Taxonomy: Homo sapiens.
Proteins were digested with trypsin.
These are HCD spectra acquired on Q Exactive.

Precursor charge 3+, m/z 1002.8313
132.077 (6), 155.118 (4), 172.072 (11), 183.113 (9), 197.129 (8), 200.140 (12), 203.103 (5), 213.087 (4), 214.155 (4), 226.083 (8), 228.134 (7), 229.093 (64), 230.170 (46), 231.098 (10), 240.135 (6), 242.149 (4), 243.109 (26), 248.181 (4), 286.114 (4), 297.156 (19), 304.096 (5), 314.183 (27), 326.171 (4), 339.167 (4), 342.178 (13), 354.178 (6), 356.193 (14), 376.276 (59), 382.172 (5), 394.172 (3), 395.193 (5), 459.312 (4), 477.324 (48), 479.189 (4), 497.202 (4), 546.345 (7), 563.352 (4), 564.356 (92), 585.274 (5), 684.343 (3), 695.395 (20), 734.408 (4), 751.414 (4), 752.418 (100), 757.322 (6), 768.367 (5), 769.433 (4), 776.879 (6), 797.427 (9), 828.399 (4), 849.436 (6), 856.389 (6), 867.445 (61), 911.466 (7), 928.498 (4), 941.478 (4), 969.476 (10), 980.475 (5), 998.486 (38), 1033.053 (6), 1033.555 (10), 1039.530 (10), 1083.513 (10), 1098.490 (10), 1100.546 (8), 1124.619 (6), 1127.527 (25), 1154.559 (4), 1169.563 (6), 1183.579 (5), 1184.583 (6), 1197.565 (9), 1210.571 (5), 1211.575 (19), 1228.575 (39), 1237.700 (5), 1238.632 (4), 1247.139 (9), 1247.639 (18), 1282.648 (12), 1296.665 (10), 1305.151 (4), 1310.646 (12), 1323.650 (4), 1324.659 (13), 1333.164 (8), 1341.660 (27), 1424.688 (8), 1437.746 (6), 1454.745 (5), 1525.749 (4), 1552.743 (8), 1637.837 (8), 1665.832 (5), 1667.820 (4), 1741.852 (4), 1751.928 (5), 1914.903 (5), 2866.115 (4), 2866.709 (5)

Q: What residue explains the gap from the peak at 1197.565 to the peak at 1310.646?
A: The difference is 113.081, which corresponds to leucine or isoleucine (L/I), residue mass 113.084.

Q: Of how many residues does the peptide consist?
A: The peptide has 28 residues.

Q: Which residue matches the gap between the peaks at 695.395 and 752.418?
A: Peak-to-peak difference 57.023; matches glycine (G), residue mass 57.021.

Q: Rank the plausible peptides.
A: GGNIGDGGGAADRVINQILTEMDGMSTK(tmt), 99%

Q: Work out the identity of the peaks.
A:
376.276	y1 +K(tmt)
477.324	y2 +T
564.356	y3 +S
695.395	y4 +M
752.418	y5 +G
867.445	y6 +D
998.486	y7 +M
1127.527	y8 +E
1228.575	y9 +T
1341.660	y10 +L
1454.745	y11 +I
1033.053	y16^2
1247.139	y22^2
1333.164	y24^2 +GD
229.093	b3 +GGN
342.178	b4 +I
1098.490	b13
1197.565	b14 +V
1310.646	b15 +I
1424.688	b16 +N
1552.743	b17 +Q
776.879	b17^2
1665.832	b18 +I
459.312	y2-18
546.345	y3-18
734.408	y5-18
849.436	y6-18
980.475	y7-18
1210.571	y9-18
1323.650	y10-18
1238.632	y22-17^2
382.172	b5-17
497.202	b6-17
768.367	b17-17^2
314.183	a4
1169.563	a14
1282.648	a15
1637.837	a18
172.072	internal GN
200.140	internal NI-28
203.103	internal TE-28
213.087	internal TE-18
214.155	internal QI-28
228.134	internal NI
231.098	internal TE
242.149	internal QI
243.109	internal NQ
304.096	internal MDG
356.193	internal INQ
230.170	tag ion
1033.555	y16^2 M+1
1247.639	y22^2 M+1

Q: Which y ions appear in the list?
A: y1, y2, y3, y4, y5, y6, y7, y8, y9, y10, y11, y16, y22 and y24.

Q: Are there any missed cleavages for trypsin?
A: The count is 1, after R13.

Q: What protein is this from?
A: Transitional endoplasmic reticulum ATPase (VCP, P55072), residues 587 to 614.